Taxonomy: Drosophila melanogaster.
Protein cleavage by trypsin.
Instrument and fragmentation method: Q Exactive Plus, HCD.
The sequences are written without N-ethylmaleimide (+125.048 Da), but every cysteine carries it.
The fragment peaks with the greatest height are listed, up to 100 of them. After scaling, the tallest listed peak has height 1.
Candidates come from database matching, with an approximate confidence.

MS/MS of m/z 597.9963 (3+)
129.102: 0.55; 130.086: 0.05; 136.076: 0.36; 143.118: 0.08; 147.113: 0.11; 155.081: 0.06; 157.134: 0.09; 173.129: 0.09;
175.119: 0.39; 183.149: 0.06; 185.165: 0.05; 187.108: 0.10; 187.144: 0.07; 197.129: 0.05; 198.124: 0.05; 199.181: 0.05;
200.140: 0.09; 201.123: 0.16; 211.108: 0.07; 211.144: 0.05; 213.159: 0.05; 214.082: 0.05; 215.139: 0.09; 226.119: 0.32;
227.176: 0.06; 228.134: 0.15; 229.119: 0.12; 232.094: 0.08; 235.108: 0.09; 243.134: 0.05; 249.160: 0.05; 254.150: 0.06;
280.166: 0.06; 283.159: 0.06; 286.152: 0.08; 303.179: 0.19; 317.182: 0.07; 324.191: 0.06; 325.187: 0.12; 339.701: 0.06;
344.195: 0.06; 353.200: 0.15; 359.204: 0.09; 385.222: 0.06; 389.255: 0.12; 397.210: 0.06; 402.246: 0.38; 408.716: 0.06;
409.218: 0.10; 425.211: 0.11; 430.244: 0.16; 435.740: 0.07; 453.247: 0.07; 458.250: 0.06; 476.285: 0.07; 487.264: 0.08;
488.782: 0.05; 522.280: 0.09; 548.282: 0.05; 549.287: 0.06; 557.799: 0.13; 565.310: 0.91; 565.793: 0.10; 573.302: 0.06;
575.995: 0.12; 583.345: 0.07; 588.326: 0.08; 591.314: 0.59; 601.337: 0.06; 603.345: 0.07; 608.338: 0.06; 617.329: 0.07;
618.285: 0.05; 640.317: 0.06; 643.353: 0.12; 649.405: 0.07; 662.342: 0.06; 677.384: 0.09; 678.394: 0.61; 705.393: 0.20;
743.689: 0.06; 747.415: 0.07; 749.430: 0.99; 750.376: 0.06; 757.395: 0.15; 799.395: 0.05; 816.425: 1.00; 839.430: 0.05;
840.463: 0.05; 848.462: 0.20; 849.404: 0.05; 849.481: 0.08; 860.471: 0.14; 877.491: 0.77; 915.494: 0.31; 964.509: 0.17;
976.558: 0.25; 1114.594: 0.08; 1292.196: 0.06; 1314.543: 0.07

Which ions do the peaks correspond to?
y_1 +R 175.119, y_2 +Q 303.179, y_3 +V 402.246, y_4 +Y 565.310, y_4(2+) 283.159, y_5 +L 678.394, y_5(2+) 339.701, y_6 +A 749.430, y_7 +Q 877.491, y_8 +V 976.558, y_8(2+) 488.782, y_10(2+) +PQ 601.337, b_3 +KFL 389.255, b_4 +S 476.285, b_5 +D 591.314, b_7 +PQ 816.425, b_7(2+) 408.716, b_8 +V 915.494, b_8(2+) 458.250, b_9(2+) +Q 522.280, b_10 +A 1114.594, b_10(2+) 557.799, y_2-17 286.152, y_3-17 385.222, y_4-17 548.282, y_7-17 860.471, b_5-18 573.302, b_7-17 799.395, b_10-17(2+) 549.287, int. LS-28 173.129, int. PQ-28 198.124, int. QV-28 200.140, int. LS 201.123, int. PQ 226.119, int. QV 228.134, int. PQV 325.187, int. PQVQ 453.247, immonium Y 136.076

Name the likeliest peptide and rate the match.
KFLSDPQVQALYVQR 99%